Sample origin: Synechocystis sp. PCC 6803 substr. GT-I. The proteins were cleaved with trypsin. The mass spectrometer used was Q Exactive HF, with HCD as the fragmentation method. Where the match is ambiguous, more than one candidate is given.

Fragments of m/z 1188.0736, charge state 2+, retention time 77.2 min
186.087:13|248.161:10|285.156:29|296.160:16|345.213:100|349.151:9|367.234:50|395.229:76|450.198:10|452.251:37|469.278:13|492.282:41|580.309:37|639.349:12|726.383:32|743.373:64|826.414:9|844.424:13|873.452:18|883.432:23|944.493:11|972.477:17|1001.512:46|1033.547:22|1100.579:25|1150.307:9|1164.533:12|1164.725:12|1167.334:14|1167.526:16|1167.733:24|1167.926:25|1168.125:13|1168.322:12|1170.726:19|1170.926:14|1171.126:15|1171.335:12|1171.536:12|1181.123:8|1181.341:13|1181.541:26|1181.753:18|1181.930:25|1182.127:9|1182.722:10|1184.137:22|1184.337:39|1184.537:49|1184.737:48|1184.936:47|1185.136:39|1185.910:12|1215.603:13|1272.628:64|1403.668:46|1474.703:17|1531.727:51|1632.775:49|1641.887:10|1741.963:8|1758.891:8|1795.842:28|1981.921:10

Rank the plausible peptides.
[-17.0265]-QALVGQYTGAMGDVGAFSFFPTK
Match probability: 99%

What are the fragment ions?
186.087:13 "internal-GQ"|248.161:10 "y_2"|285.156:29 "internal-VGQ"|296.160:16 "b_3"|345.213:100 "y_3"|349.151:9 "internal-GQY"|367.234:50 "a_4"|395.229:76 "b_4"|450.198:10 "internal-GQYT"|452.251:37 "b_5"|469.278:13 "?"|492.282:41 "y_4"|580.309:37 "b_6"|639.349:12 "y_5"|726.383:32 "y_6"|743.373:64 "b_7"|826.414:9 "b_8-H2O"|844.424:13 "b_8"|873.452:18 "y_7"|883.432:23 "b_9-H2O"|944.493:11 "y_8"|972.477:17 "b_10"|1001.512:46 "y_9"|1033.547:22 "?"|1100.579:25 "y_10"|1150.307:9 "?"|1164.533:12 "?"|1164.725:12 "?"|1167.334:14 "?"|1167.526:16 "?"|1167.733:24 "?"|1167.926:25 "?"|1168.125:13 "?"|1168.322:12 "?"|1170.726:19 "?"|1170.926:14 "?"|1171.126:15 "?"|1171.335:12 "?"|1171.536:12 "?"|1181.123:8 "?"|1181.341:13 "?"|1181.541:26 "?"|1181.753:18 "?"|1181.930:25 "?"|1182.127:9 "?"|1182.722:10 "?"|1184.137:22 "?"|1184.337:39 "?"|1184.537:49 "?"|1184.737:48 "?"|1184.936:47 "?"|1185.136:39 "?"|1185.910:12 "?"|1215.603:13 "y_11"|1272.628:64 "y_12"|1403.668:46 "y_13"|1474.703:17 "y_14"|1531.727:51 "y_15"|1632.775:49 "y_16"|1641.887:10 "?"|1741.963:8 "?"|1758.891:8 "?"|1795.842:28 "y_17"|1981.921:10 "?"

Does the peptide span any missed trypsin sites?
No, none.

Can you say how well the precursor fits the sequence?
Calculated m/z 1188.0725 implies an error of +1.0 ppm.

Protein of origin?
Pleiotropic regulatory protein (degT, P74668), residues 183 to 205.